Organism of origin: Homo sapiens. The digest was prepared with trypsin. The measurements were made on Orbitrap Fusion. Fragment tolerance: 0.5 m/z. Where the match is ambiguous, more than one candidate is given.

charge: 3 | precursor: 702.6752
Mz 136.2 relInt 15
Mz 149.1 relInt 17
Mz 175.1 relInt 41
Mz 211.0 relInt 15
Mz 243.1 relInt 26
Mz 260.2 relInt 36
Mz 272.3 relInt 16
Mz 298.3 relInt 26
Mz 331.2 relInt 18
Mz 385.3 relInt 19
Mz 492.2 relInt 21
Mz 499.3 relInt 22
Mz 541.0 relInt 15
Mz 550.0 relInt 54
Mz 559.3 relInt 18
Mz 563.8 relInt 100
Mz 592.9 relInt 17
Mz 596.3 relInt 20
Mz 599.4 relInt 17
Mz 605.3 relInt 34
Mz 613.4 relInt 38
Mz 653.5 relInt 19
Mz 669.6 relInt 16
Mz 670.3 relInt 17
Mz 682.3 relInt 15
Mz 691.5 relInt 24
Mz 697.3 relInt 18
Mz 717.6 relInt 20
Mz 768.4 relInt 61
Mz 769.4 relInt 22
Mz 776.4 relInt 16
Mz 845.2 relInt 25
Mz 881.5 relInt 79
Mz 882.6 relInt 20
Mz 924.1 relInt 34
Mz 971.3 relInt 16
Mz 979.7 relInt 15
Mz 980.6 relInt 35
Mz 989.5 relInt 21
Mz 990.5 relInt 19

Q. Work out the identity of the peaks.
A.
175.1  y1 +R
492.2  y4 +TTD
605.3  y5 +L
768.4  y6 +Y
881.5  y7 +L
980.6  y8 +V
559.3  y9 2+ +H
499.3  y12 3+ +ETF
776.4  y13 2+ +G
845.2  y14 2+ +H
592.9  y15 3+ +S
924.1  y16 2+ +A
260.2  b2 +MQ
331.2  b3 +A
989.5  b9
613.4  b11 2+ +HV
670.3  b12 2+ +L
243.1  b2-NH3
563.8  b10 2+ or y14 3+
136.2  immonium Y
769.4  y6 isotope
882.6  y7 isotope

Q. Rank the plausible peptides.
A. MQASHGETFHVLYLTTDR [99%]

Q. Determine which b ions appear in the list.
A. b2, b3, b9, b11 and b12.